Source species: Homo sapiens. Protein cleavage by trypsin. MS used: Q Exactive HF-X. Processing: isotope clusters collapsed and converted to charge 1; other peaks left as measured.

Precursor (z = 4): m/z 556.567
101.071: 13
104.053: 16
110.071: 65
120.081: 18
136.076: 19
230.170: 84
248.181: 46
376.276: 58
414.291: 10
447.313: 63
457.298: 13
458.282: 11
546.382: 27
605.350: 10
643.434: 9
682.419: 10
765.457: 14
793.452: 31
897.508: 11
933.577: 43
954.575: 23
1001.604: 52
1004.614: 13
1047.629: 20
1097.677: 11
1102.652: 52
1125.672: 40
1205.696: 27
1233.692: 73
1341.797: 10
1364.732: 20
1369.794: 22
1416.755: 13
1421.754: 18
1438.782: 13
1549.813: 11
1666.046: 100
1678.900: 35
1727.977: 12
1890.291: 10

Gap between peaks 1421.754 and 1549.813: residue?
A difference of 128.059 is observed; it matches glutamine (Q), residue mass 128.059.

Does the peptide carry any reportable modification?
Yes. Modification list: a TMT 6/10/11-plex tag on the N-terminus, a TMT 6/10/11-plex tag on K2 and a TMT 6/10/11-plex tag on K14.

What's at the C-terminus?
Lysine, symbol K.

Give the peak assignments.
376.28: y1 +K[+229.1629], 447.31: y2 +A, 546.38: y3 +V, 1001.60: b5, 1102.65: b6 +T, 1233.69: b7 +M, 1364.73: b8 +M, 1421.75: b9 +G, 1549.81: b10 +Q, 1205.70: a7, 101.07: Q immonium, 104.05: M immonium, 230.17: tag ion

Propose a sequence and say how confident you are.
[+229.1629]-LK[+229.1629]EGDTMMGQQVAK[+229.1629] (confidence 99%)